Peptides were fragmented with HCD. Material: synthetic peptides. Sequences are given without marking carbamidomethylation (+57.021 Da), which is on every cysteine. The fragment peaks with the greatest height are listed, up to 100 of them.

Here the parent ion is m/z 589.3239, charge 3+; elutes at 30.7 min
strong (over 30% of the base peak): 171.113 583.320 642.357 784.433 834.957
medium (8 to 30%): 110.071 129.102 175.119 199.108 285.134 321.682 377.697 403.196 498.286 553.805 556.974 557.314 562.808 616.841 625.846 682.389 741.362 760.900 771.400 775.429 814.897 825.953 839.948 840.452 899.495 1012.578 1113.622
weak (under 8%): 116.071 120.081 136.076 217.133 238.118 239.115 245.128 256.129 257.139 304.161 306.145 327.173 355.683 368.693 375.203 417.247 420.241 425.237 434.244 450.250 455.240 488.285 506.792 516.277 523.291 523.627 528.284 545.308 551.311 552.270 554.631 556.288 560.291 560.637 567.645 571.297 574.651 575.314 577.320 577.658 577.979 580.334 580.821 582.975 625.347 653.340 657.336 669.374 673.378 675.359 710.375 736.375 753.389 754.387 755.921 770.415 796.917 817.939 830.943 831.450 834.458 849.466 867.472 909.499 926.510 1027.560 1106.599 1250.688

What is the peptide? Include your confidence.
PTGFIHTLKEPQIER
Confidence: high

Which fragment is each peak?
imm. H 110.071
imm. F 120.081
a2 171.113
y1 175.119
b2 199.108
b3-H2O 238.118
internal HT 239.115
b3 256.129
y2 304.161
internal TGF 306.145
y5^2 321.682
b6^2 327.173
b7-H2O^2 368.693
a4 375.203
b7^2 377.697
b4 403.196
y3 417.247
b8-H2O^2 425.237
y7^2 450.250
internal GFIH 455.240
a5 488.285
b9^2 498.286
y8^2 506.792
b5 516.277
y13^3 523.291
y13^3 M+1 523.627
y4 545.308
b10-H2O^2 553.805
y14^3 556.974
y9^2 557.314
b10^2 562.808
prec-H2O^3 583.320
y10-H2O^2 616.841
a6 625.347
y10^2 625.846
y5 642.357
b6 653.340
y11-H2O^2 673.378
b12^2 675.359
y11^2 682.389
b7-H2O 736.375
y6-H2O 753.389
b7 754.387
y12^2 755.921
y6 771.400
y13-H2O^2 775.429
y13^2 784.433
y14-H2O^2 825.953
y14^2 834.957
b8-H2O 849.466
b8 867.472
y7 899.495
y8 1012.578
b10-H2O 1106.599
y9 1113.622
y10 1250.688